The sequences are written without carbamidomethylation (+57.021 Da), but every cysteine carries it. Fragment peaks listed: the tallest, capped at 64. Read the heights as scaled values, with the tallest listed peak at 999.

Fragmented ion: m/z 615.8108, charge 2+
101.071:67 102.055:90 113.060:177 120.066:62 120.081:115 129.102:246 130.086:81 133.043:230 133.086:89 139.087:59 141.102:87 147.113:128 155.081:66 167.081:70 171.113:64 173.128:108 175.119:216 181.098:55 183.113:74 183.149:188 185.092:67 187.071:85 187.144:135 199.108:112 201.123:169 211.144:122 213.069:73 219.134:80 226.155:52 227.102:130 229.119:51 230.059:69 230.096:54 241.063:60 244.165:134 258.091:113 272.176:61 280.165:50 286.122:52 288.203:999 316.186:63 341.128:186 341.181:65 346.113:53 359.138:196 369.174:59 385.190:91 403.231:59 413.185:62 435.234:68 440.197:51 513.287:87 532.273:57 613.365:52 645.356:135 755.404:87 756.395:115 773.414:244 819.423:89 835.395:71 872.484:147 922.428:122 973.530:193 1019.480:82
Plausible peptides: {"CPTVQLEDIR": 0.99}
Modified residues: only the fixed ones; Chemical formula: C51H87N15O18S; Calculated mass: 1229.6074 Da; Precursor error: -0.3 ppm; Intensity explained: 52%; Bond coverage: 8 of 9; From protein: Transient receptor potential cation channel subfamily V member 2 (TRPV2, Q9Y5S1); Location: 281-290; Order not fixed by the main ion series: C1-P2
Annotation: 101.071 -> immonium Q; 102.055 -> immonium E; 133.043 -> a1; 171.113 -> internal PT-CO; 173.128 -> internal TV-CO; 175.119 -> y1; 181.098 -> internal PT-H2O; 183.113 -> internal TV-H2O; 199.108 -> internal PT; 201.123 -> internal TV; 229.119 -> internal DI; 230.096 -> a2; 258.091 -> b2; 288.203 -> y2; 341.128 -> b3-H2O; 359.138 -> b3; 403.231 -> y3; 440.197 -> b4-H2O; 532.273 -> y4; 645.356 -> y5; 755.404 -> y6-H2O; 756.395 -> y6-NH3; 773.414 -> y6; 872.484 -> y7; 973.530 -> y8

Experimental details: Sampled organism(s): Homo sapiens. The sample: material: primary macrophages; treatment: influenza A virus infection (H3N2 Udorn); time: 6 h; extract: phosphopeptide enrichment (iron affinity); method: Q Exactive positive DDA top10 HCD, 110 min gradient. Fragmentation type: HCD.